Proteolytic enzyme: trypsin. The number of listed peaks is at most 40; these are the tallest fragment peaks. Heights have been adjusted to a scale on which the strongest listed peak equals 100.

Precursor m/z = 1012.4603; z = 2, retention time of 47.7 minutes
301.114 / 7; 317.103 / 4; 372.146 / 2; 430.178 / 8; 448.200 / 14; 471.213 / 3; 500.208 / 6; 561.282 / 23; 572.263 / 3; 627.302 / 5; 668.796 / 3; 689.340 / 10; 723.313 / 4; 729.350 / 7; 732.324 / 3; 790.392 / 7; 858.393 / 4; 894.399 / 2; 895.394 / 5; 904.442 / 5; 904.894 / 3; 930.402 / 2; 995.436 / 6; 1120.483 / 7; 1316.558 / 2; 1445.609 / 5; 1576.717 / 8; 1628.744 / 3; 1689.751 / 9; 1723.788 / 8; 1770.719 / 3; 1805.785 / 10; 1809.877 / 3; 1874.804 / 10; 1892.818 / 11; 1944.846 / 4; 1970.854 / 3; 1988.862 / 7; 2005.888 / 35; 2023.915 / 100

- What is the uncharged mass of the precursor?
  (m/z − 1.00728) × 2 = 2022.906 Da.

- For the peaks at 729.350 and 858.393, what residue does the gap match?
  For a gap of 129.043, the match is glutamate (E), with residue mass 129.043.

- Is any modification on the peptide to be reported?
  The answer is no.

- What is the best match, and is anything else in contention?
  1. DNAAQKTEDFNTQLNDSL, very strong

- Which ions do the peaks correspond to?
    2023.92 parent
  561.28 y5
  448.20 y4
  1892.82 b17
  689.34 y6
  1805.79 b16
  1874.80 b17-H2O
  1723.79 y15
  1576.72 b14
  1120.48 b10
  729.35 b7
  301.11 b3
  790.39 y7
  500.21 b5
  1445.61 b13-H2O
  904.44 y8
  858.39 b8
  723.31 b13-H2O²⁺
  732.32 b13²⁺
  372.15 b4
  894.40 b16-H2O²⁺

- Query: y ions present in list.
  y4, y5, y6, y7, y8 and y15.

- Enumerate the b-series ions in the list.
  b3, b4, b5, b7, b8, b10, b13, b14, b16 and b17.

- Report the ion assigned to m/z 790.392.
  m/z 790.392 corresponds to y7, i.e. the last 7 residues (TQLNDSL), charge 1+.

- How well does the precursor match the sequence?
  Against the calculated m/z of 1012.4638, the error is -3.5 ppm.